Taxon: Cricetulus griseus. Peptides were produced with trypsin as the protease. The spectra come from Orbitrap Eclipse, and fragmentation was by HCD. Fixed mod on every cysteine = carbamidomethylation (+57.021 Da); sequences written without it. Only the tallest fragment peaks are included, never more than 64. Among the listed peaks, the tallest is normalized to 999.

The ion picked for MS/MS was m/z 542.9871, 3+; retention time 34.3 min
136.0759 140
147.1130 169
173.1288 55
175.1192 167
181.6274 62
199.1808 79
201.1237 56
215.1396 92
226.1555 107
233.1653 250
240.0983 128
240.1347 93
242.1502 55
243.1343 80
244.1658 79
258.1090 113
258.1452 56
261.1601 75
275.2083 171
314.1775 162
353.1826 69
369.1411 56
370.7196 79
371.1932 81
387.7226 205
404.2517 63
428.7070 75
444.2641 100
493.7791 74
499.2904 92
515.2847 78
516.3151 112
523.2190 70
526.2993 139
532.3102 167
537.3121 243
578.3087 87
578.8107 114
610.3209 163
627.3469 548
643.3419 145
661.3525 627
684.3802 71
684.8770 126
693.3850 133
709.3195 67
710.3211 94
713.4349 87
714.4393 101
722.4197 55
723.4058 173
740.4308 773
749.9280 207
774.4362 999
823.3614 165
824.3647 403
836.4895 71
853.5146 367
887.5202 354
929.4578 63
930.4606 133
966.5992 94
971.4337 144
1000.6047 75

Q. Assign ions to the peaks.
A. 147.1130 = y1 | 275.2083 = y2 | 404.2517 = y3 | 532.3102 = y4 | 661.3525 = y5 | 774.4362 = y6 | 387.7226 = y6^2 | 887.5202 = y7 | 444.2641 = y7^2 | 1000.6047 = y8 | 693.3850 = y11^2 | 749.9280 = y12^2 | 499.2904 = b4 | 627.3469 = b5 | 314.1775 = b5^2 | 740.4308 = b6 | 370.7196 = b6^2 | 853.5146 = b7 | 966.5992 = b8 | 515.2847 = y4-NH3 | 258.1452 = y4-NH3^2 | 643.3419 = y5-H2O | 684.3802 = y11-H2O^2 | 684.8770 = y11-NH3^2 | 610.3209 = b5-NH3 | 722.4197 = b6-H2O | 723.4058 = b6-NH3 | 836.4895 = b7-NH3 | 537.3121 = parent-NH3^3 | 215.1396 = internal LE-CO | 240.0983 = internal QE-H2O | 242.1502 = internal LQ | 243.1343 = internal LE | 258.1090 = internal QE | 353.1826 = internal LQE-H2O | 371.1932 = internal LQE

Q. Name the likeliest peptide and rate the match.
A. {"KLQEQLLLEQEKK": 0.99}

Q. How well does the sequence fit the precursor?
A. The calculated m/z comes out at 542.9857, for an error of +2.6 ppm.

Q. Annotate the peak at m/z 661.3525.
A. Identity of m/z 661.3525: y5 - the last 5 residues (EQEKK), charge 1+.

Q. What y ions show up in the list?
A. y1, y2, y3, y4, y5, y6, y7, y8, y11 and y12.

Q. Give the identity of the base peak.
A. The signal at m/z 774.4362 corresponds to y6, namely the last 6 residues (LEQEKK), charge 1+.